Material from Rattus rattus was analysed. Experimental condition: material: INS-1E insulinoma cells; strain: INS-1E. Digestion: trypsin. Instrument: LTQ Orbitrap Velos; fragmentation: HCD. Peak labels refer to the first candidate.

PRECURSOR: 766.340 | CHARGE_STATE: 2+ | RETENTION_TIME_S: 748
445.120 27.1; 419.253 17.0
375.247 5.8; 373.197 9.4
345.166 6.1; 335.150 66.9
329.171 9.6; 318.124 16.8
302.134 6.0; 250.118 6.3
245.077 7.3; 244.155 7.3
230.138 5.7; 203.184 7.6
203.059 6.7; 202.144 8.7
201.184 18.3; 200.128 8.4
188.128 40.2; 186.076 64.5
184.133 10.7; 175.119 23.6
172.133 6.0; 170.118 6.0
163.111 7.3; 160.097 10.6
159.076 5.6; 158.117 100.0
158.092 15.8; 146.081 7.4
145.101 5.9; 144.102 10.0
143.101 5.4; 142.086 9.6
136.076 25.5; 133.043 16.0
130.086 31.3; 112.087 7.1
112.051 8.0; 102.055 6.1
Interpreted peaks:
102.055 Imm-E
112.087 Imm-R-NH3
133.043 Imm-C(cam)
136.076 Imm-Y
158.092 y(1)-NH3
175.119 y(1)
318.124 y(2)-NH3
335.150 y(2)
419.253 b(1)
Potential peptides: {"[iTRAQ8plex]-NYGQADEDC[Carbamidomethyl]R": 0.90}
PTMs: an iTRAQ 8-plex tag on the N-terminus and carbamidomethylation on C9; Chemical formula: C54[13C]7H94N19[15N]O24S; Monoisotopic mass: 1530.6676 Da; Share of listed intensity explained: 29%; Bond coverage: 3 of 9; Observed mass: 1530.665 Da; Order not shown by the fragments: Y2-D8